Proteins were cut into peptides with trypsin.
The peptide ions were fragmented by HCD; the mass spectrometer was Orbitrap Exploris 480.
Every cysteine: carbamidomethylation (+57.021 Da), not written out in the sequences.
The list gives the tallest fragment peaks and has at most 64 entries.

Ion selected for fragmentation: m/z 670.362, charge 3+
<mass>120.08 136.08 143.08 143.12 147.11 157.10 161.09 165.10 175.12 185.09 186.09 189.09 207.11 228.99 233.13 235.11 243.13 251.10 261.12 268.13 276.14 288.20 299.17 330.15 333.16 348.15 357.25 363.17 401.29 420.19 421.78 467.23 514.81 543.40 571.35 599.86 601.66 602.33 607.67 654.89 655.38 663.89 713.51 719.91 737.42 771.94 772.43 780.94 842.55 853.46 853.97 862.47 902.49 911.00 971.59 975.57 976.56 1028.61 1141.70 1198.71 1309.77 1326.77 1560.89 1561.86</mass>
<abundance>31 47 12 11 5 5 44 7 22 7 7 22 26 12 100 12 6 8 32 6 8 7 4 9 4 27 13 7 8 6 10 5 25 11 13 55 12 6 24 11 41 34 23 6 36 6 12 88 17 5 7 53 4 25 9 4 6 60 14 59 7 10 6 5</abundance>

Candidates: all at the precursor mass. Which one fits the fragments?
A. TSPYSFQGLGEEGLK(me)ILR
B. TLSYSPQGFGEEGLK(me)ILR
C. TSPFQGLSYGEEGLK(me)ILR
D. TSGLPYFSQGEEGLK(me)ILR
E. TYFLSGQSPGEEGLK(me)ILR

A - TSPYSFQGLGEEGLK(me)ILR. How many b and y ions does each candidate match? 23 for A, 11 for B, 14 for C, 13 for D and 11 for E.

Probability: 90%
Identified fragments: {"y_1": 175.12, "y_2": 288.20, "y_3": 401.29, "y_4": 543.40, "y_6": 713.51, "y_6++": 357.25, "y_7": 842.55, "y_7++": 421.78, "y_8": 971.59, "y_9": 1028.61, "y_9++": 514.81, "y_10": 1141.70, "y_10++": 571.35, "y_11": 1198.71, "y_11++": 599.86, "y_12": 1326.77, "y_12++": 663.89, "y_13++": 737.42, "y_14": 1560.89, "y_14++": 780.94, "y_15++": 862.47, "y_16++": 911.00, "y_16+++": 607.67, "b_2": 189.09, "y_12-H2O++": 654.89, "y_12-NH3++": 655.38, "y_14-H2O++": 771.94, "y_14-NH3++": 772.43, "y_15-H2O++": 853.46, "y_15-NH3++": 853.97, "y_16-NH3++": 902.49, "b_3-H2O": 268.13, "a_2": 161.09, "internal SP-CO": 157.10, "internal SP": 185.09, "internal QG": 186.09, "internal SF-CO": 207.11, "internal PY-CO": 233.13, "internal SF": 235.11, "internal YS": 251.10, "internal PY": 261.12, "internal FQ": 276.14, "internal QGL": 299.17, "internal SPY-H2O": 330.15, "internal FQG": 333.16, "internal SPY": 348.15, "internal SFQ": 363.17, "internal SFQG": 420.19, "immonium F": 120.08, "immonium Y": 136.08}